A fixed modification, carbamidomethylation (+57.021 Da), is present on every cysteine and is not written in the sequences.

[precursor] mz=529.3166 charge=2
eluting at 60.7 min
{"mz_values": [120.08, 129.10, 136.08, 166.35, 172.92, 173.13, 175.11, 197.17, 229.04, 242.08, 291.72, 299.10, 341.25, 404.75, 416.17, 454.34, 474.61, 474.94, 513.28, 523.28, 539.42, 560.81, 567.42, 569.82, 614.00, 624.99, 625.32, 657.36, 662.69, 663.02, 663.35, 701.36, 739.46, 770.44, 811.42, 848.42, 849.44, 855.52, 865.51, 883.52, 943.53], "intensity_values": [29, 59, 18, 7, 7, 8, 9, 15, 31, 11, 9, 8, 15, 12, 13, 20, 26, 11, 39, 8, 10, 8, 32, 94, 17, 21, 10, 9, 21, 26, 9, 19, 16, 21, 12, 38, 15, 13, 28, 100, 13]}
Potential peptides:
1. KVIILGDSGVG: 99%
Calculated mass: 1056.6179 Da; Mass error: +0.7 ppm; Backbone bonds with an ion: 4 of 10; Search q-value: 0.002; Protein: Ras-related protein Rab-7a (RAB7A, P51149); Location: 10-20; Observed mass: 1056.619 Da
Peak annotations:
y2+	175.11
b3+	341.25
b8-H2O++	404.75
y5-H2O+	416.17
b4+	454.34
a5+	539.42
b5+	567.42
b9-H2O+	865.51
b9+	883.52

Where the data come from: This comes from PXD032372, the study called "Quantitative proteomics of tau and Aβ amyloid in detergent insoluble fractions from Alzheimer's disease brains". Organism: Homo sapiens. For digestion, Lys-N was used. The instrument in this experiment was Orbitrap Eclipse; ions were fragmented by HCD.